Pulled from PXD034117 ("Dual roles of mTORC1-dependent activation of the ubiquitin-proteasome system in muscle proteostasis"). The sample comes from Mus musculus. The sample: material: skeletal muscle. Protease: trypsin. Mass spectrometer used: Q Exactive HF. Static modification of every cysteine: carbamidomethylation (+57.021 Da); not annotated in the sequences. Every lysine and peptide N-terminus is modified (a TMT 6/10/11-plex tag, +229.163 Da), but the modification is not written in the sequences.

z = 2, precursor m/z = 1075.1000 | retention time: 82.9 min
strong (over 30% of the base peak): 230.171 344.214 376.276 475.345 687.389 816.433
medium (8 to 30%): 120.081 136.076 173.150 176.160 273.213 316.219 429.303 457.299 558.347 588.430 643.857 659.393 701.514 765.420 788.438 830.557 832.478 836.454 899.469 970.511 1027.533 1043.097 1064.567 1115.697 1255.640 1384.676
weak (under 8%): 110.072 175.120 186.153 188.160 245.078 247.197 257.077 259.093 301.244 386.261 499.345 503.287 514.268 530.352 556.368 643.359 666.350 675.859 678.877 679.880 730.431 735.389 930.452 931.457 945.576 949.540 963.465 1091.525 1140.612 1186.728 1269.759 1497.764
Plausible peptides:
  NLTEEM(ox)AGLDEIIVK 0.99
Monoisotopic mass: 2148.1754 Da
Mass error: +4.7 ppm
Explained intensity: 74%
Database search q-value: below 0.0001
Assignments:
* 230.171 = intact tag
* 245.078 = internal-DE
* 259.093 = internal-EE
* 316.219 = a1
* 344.214 = b1
* 376.276 = y1
* 429.303 = a2
* 457.299 = b2
* 475.345 = y2
* 530.352 = a3
* 558.347 = b3
* 588.430 = y3
* 659.393 = a4
* 687.389 = b4
* 701.514 = y4
* 788.438 = a5
* 816.433 = b5
* 830.557 = y5
* 899.469 = b6-CH4SO
* 945.576 = y6
* 963.465 = b6
* 970.511 = b7-CH4SO
* 1027.533 = b8-CH4SO
* 1043.097 = precursor-CH4SO^2+
* 1091.525 = b8
* 1115.697 = y8
* 1140.612 = b9-CH4SO
* 1186.728 = y9
* 1255.640 = b10-CH4SO
* 1269.759 = y10-CH4SO
* 1384.676 = b11-CH4SO
* 1497.764 = b12-CH4SO